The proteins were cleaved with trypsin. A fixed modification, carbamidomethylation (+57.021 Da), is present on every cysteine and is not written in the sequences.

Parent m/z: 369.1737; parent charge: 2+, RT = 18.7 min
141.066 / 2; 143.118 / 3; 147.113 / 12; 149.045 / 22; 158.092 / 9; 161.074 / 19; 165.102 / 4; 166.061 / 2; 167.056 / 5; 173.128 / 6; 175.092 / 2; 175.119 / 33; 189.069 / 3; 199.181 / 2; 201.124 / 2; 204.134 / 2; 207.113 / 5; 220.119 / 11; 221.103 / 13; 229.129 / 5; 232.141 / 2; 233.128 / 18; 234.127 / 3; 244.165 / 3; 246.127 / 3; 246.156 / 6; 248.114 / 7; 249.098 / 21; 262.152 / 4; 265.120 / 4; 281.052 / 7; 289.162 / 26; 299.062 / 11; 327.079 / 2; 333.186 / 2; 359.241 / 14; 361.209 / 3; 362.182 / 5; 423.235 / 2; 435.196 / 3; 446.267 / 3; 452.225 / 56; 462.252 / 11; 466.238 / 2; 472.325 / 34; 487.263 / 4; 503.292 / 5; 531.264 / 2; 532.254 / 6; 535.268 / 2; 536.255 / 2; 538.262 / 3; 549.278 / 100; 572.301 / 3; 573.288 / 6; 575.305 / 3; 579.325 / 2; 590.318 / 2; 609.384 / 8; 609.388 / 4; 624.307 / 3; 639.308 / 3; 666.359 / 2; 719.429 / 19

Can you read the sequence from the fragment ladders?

The 2+ precursor at m/z 369.1737 corresponds to a neutral mass of 736.333 Da.

y ions in order from the C-terminus, measured from water plus a proton (19.018):
y1 175.119: +156.101 = R
y2 232.141: +57.022 = G
y3 289.162: +57.021 = G
y4 452.225: +163.063 = Y
y5 549.278: +97.053 = P
From the final y ion to the full peptide (MH+): 188.06 = maybe G + M, or S + T; order not shown

Partial sequence: <gap 188.06>PYGGR.

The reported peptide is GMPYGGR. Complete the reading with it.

GM weighs 188.062, for the gap of 188.06.
Its calculated mass is 736.333 Da, and the precursor gives 736.333.

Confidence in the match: near certain
Fragment annotation:
549.28  y5
452.23  y4
175.12  y1
289.16  y3
161.07  a2
158.09  y1-NH3
532.25  y5-NH3
435.20  y4-NH3
189.07  b2
232.14  y2